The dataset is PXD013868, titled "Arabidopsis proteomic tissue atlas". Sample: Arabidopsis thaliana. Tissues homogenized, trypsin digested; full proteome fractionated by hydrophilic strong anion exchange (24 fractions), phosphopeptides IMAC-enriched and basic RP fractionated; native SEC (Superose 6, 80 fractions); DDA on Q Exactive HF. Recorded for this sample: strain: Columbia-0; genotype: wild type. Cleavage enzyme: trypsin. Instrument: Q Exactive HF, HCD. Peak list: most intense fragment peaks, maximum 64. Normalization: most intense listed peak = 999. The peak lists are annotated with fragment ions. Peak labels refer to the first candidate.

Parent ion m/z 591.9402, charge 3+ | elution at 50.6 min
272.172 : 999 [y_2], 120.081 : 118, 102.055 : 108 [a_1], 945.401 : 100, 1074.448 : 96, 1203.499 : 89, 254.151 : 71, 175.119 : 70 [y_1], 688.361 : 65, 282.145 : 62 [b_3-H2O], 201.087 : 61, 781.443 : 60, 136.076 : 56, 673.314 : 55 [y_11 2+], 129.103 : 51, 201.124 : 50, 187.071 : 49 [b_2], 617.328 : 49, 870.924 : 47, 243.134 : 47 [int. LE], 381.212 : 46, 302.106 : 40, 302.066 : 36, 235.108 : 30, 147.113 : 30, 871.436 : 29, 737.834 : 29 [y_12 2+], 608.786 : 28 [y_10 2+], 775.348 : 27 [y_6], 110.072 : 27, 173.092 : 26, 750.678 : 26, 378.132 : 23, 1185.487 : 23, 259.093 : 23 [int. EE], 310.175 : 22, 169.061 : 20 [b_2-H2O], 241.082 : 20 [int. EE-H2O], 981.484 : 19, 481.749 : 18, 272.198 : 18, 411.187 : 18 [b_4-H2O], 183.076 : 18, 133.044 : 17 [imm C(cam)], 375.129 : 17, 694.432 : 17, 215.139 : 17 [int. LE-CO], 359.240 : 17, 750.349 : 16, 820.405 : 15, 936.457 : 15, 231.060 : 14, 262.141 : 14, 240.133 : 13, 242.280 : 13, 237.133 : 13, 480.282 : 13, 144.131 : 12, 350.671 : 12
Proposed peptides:
1. EGLEEGRVEEC(cam)VDPR, probability 99%
Mods: carbamidomethylation on C11
Elemental formula: C71H116N22O29S
Monoisotopic mass: 1772.7999 Da
Matched intensity: 51%
Bond coverage: 7 of 14
Measured neutral mass: 1772.799 Da